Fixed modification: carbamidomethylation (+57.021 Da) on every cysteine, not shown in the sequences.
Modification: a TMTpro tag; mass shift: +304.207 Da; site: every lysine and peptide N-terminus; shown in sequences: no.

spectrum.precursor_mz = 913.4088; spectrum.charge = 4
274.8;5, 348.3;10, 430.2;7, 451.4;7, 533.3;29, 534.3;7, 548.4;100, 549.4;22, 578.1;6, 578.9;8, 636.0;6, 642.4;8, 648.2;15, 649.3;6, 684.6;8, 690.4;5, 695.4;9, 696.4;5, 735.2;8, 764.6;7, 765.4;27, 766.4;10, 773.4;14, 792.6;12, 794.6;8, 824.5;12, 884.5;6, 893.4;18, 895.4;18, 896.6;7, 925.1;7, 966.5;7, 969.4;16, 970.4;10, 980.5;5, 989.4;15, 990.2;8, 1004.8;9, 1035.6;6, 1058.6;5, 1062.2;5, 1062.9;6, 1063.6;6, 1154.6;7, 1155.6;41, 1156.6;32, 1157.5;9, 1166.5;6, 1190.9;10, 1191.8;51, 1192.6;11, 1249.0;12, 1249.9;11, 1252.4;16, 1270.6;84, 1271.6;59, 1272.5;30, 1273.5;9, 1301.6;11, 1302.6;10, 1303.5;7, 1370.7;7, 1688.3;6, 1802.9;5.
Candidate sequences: {"GCQDFGWDPCFQPDGYEQTYAEM[Oxidation]PK": 0.99}
Molecular formula: C149[13C]14H230N34[15N]4O51S3 | Monoisotopic mass: 3649.6085 Da | Cleavages seen: 11 of 24 | Protein: Inosine triphosphate pyrophosphatase (ITPA, Q9BY32) | Protein's organism: Homo sapiens | Precursor neutral mass: 3649.606 Da
Annotated peaks: y2^2+ = 274.8 | y3^2+ = 348.3 | y1 = 451.4 | y2 = 548.4 | y2 13C = 549.4 | y3 = 695.4 | b4 = 765.4 | b4 13C = 766.4 | y4 = 824.5 | a5 = 884.5 | b12-18^2+ or b12-17^2+ = 893.4 | y5 or b5-17 = 895.4 | y13^2+ = 925.1 | b6 = 969.4 | b6 13C = 970.4 | y14^2+ = 989.4 | y6 = 1058.6 | b7 = 1155.6 | b7 13C = 1156.6 | y17^2+ = 1190.9 | y18^2+ = 1249.0 | b8 = 1270.6 | b8 13C = 1271.6 | b12 = 1802.9

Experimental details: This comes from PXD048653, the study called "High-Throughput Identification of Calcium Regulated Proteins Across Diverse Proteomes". Source organism: Homo sapiens. Proteome integral solubility alteration (PISA) thermal stability assays were used to find proteins whose thermostability changes with calcium, across human cell lysate, yeast lysate and mouse mitochondria. In these runs, HEK293T lysates treated with EGTA, calcium, magnesium or calcium plus magnesium were heated over a 42-62 °C gradient, and the soluble fractions were TMTpro-multiplexed and fractionated. Recorded for this sample: strain: HEK293T; material: cell lysate, soluble fraction after heating; treatment: thermal gradient 42-62 °C (PISA); fraction: 2. For digestion, trypsin was used. Instrument: Orbitrap Eclipse; fragmentation: CID. Fragment masses are of low resolution, good to about 0.5 m/z.